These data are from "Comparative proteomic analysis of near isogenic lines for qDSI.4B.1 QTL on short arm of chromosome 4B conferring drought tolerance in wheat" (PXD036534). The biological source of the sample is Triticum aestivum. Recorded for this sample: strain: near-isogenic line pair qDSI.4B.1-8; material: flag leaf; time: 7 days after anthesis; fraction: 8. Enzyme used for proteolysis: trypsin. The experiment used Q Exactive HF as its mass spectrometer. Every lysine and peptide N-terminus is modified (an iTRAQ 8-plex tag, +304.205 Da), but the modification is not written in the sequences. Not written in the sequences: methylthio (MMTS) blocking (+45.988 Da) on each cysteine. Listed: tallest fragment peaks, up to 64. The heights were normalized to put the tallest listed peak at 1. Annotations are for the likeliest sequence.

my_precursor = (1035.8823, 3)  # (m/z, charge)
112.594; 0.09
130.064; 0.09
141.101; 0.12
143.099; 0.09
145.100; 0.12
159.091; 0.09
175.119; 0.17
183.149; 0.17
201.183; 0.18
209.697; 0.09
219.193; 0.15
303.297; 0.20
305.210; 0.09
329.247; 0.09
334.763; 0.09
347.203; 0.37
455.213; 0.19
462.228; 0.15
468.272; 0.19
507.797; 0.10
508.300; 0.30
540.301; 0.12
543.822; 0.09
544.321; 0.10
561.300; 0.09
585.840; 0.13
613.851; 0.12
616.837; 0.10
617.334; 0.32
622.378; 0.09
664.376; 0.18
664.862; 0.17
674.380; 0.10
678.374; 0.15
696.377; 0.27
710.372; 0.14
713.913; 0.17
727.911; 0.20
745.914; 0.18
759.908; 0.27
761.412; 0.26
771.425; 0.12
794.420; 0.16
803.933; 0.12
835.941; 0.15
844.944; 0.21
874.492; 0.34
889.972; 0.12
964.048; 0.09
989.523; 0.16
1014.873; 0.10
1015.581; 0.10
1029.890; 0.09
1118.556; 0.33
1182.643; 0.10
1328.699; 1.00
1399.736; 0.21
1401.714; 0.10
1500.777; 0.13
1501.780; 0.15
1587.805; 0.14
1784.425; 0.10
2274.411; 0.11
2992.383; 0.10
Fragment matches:
- y1, 175.119
- y3, 347.203
- y4, 462.228
- y5, 561.300
- y6, 674.380
- y7, 761.412
- y8, 874.492
- y9, 989.523
- y10, 1118.556
- y12, 1328.699
- y12 2+, 664.862
- y13, 1399.736
- y14, 1500.777
- y15, 1587.805
- y15 2+, 794.420
- b1, 468.272
- b3, 1015.581
- b3 2+, 508.300
- b4 2+, 543.822
- b5 2+, 617.334
- b6 2+, 710.372
- b7 2+, 759.908
- b6-H2O, 1401.714
- b7-NH3, 1501.780
- b9-H2O 2+, 844.944
- precursor-H2O 3+, 1029.890
- PIED internal, 455.213
- W immonium, 159.091
- intact tag, 305.210
- b4 2+ M+1, 544.321
Proposed sequence: YKDAM[Oxidation]WVSTAPIEDISLVDATR (confident, 99%)
Modified residues: oxidation on M5
Calculated mass: 3104.6314 Da
Explained intensity: 59%
Cleavages seen: 18 of 21
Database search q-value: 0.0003
Measured neutral mass: 3104.625 Da
Order taken from the database: K2-D3, P11-I12, A20-T21